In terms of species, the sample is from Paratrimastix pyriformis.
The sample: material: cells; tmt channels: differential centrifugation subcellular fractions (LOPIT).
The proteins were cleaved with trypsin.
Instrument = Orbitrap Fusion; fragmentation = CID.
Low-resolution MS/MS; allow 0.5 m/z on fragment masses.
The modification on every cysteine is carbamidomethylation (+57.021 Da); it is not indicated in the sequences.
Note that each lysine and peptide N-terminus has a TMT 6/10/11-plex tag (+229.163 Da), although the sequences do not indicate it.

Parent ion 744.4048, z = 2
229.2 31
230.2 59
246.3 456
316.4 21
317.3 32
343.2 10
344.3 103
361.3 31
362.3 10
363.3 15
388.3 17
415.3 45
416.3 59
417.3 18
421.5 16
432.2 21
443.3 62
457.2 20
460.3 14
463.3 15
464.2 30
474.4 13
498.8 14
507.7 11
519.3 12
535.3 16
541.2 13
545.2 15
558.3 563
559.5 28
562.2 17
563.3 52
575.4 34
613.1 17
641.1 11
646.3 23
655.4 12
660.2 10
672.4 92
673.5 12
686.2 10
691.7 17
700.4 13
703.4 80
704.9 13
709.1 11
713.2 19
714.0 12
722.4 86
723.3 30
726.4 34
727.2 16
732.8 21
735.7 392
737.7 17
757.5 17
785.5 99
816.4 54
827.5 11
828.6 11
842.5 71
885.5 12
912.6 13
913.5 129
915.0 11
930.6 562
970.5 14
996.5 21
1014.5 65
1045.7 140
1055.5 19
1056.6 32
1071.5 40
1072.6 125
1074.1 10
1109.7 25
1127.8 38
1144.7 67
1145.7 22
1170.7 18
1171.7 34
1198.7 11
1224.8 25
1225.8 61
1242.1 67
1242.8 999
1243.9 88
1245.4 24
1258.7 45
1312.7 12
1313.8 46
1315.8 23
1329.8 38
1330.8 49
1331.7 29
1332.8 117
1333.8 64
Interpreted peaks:
246.3 → y2 +AR
361.3 → y3 +D
575.4 → y5 +TL
646.3 → y6 +A
703.4 → y7 +G
816.4 → y8 +L
930.6 → y9 +N
1045.7 → y10 +D
1144.7 → y11 +V
344.3 → b1 +N
443.3 → b2 +V
558.3 → b3 +D
672.4 → b4 +N
785.5 → b5 +L
842.5 → b6 +G
913.5 → b7 +A
1014.5 → b8 +T
1242.8 → b10 +LD
1313.8 → b11 +A
229.2 → y2-NH3
996.5 → b8-H2O
1109.7 → b9-H2O
1224.8 → b10-H2O
1225.8 → b10-NH3
316.4 → a1
415.3 → a2
735.7 → precursor-H2O²⁺
362.3 → y3+i
673.5 → b4+i
1145.7 → y11+i
1243.9 → b10+i
Leading candidate: NVDNLGATLDAR (confidence 99%)
Formula: C59[13C]4H107N18[15N]O22; Calculated mass: 1486.7943 Da; Share of listed intensity explained: 72%; Backbone bonds with an ion: 11 of 11; Protein match: UTP--glucose-1-phosphate uridylyltransferase (PAPYR_4416, A0ABQ8UMH6); Neutral mass: 1486.795 Da; Termini: one end was not made by the enzyme; Stretches of unproven order: none